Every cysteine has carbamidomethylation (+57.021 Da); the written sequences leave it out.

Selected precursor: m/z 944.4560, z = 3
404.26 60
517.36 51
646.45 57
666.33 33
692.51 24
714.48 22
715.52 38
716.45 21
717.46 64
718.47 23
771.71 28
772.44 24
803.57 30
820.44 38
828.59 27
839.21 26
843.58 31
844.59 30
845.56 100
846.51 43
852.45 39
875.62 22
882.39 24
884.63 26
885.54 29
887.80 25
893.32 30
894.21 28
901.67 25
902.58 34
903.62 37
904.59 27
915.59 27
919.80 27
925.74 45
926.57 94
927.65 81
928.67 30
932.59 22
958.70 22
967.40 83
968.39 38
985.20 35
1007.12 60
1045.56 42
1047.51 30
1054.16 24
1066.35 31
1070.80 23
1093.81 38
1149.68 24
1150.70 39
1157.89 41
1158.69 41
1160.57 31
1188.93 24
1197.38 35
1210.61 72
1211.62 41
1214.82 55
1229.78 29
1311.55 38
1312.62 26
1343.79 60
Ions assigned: 404.26: y3 +TQR | 517.36: y4 +I | 646.45: y5 +E | 717.46: y6 +A | 845.56: y7 +Q | 958.70: y8 +I | 1045.56: y9 +S | 1160.57: y10 +D | 1054.16: y19++ | 1197.38: y22++ +QSA | 926.57: b9 | 1093.81: b21++ | 1214.82: b23++ +EI | 1210.61: b12-H2O | 985.20: b19-H2O++ | 718.47: y6 13C | 846.51: y7 13C | 1211.62: b12-H2O 13C
Sequence: (+26.02)-ELAVQSANSTNSQSDLDSIQAEITQR
ID confidence: more likely than not, 75%
Alternative assignments: another sequence or form (less likely, 25%)
Neutral mass: 2830.346 Da

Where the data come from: For digestion, trypsin was used. Run on LTQ Orbitrap Velos. Fragment masses are of low resolution, good to about 0.5 m/z.